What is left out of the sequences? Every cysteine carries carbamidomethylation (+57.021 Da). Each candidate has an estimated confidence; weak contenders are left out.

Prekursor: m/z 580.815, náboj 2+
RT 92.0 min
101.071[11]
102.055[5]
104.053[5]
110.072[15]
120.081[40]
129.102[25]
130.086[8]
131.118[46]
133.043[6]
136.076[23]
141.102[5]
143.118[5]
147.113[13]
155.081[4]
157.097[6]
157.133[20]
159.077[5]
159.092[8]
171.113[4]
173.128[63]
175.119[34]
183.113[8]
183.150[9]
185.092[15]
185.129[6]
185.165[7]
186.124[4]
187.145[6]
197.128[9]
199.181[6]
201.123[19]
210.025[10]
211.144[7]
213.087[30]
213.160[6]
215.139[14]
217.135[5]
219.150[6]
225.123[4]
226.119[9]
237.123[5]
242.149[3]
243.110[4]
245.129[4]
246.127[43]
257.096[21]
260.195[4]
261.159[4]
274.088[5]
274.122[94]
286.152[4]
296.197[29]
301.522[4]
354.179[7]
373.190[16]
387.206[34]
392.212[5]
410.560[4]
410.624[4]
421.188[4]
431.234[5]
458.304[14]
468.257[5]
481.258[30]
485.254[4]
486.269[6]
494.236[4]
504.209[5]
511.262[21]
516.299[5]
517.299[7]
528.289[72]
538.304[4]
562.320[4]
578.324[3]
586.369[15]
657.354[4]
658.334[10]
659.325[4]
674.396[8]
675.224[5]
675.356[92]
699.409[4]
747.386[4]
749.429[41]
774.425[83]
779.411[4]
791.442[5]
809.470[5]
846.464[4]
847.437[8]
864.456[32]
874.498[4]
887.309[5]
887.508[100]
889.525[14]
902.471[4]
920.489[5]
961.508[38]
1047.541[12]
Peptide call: LCLVFPQQR - 0.99
Modified residues: only the fixed ones
Intensity explained: 47%
Bonds covered: 7 of 8
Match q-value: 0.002
Observed mass: 1159.615 Da
Cleavage: one end was not made by the enzyme
Ions assigned:
ion	m/z
y7	887.508
b2	274.122
y5	675.356
y6	774.425
y4	528.289
a2	246.127
imm F	120.081
b3	387.206
y1	175.119
y4-NH3	511.262
internal CLV	373.190
y8	1047.541
imm Q	101.071
y5-NH3	658.334
internal PQ	226.119
internal LV-CO	185.165
internal PQQ	354.179
imm C(cam)	133.043
internal LV	213.160
b4	486.269
y3	431.234
internal FP-CO	217.135
y2-NH3	286.152
internal FP	245.129

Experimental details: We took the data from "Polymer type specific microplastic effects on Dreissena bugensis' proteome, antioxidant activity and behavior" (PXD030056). Species sampled: Dreissena rostriformis bugensis. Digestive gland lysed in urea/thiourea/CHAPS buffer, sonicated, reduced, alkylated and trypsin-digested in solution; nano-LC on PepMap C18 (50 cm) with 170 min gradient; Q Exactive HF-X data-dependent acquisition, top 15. The sample: material: digestive gland. Digested with trypsin. Tandem mass spectra were obtained on Q Exactive HF-X.